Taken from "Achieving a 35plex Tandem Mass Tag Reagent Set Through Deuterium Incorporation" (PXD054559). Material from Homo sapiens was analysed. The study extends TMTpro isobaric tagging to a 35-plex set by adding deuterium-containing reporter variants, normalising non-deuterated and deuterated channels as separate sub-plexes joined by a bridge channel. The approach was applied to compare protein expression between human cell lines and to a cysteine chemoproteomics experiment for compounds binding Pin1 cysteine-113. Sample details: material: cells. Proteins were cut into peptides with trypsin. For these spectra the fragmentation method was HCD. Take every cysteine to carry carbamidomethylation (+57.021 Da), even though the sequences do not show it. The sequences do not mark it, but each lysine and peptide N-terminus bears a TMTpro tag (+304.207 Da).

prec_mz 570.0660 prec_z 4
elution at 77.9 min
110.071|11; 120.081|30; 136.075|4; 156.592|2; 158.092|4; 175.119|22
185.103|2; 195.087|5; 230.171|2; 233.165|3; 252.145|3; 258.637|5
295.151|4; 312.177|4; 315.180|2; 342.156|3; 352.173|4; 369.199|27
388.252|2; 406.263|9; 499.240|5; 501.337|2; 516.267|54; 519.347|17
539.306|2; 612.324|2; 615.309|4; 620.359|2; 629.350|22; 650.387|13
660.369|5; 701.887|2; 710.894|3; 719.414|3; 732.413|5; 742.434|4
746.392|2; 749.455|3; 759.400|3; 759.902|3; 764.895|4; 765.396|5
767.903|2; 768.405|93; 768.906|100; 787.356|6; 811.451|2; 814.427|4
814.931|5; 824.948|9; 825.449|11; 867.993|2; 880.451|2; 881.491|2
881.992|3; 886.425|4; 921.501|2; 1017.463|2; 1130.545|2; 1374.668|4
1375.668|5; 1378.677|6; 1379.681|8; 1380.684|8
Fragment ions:
- imm. H, 110.071
- imm. F, 120.081
- y_2++, 156.592
- y_1-NH3, 158.092
- y_1, 175.119
- y_3++, 185.103
- GH internal, 195.087
- y_4++, 258.637
- y_2-NH3, 295.151
- y_2, 312.177
- y_5++, 315.180
- FGH internal, 342.156
- y_3-NH3, 352.173
- y_3, 369.199
- b_1, 406.263
- y_4-NH3, 499.240
- b_2-H2O, 501.337
- y_4, 516.267
- b_2, 519.347
- b_7++, 539.306
- y_5-NH3, 612.324
- y_5, 629.350
- b_3, 650.387
- b_9++, 660.369
- b_10-H2O++, 701.887
- b_10++, 710.894
- y_6, 742.434
- b_4, 749.455
- b_11-H2O++, 759.400
- b_11-H2O++ M+1, 759.902
- y_13++, 764.895
- y_13++ M+1, 765.396
- b_11++, 768.405
- b_11++ M+1, 768.906
- y_14++, 814.427
- y_14++ M+1, 814.931
- b_12++, 824.948
- b_12++ M+1, 825.449
- b_13++, 881.491
- b_13++ M+1, 881.992
- b_6, 921.501
Match: TLMVGDRLETDILFGHR (prob. 99%)
PTMs: only the fixed ones
Elemental formula: C94[13C]7H166N26[15N]2O29S
Calculated mass: 2276.2272 Da
Precursor error: +3.4 ppm
Backbone bonds with an ion: 14 of 16
Order not fixed by the main ion series: G5-D6, L8-E9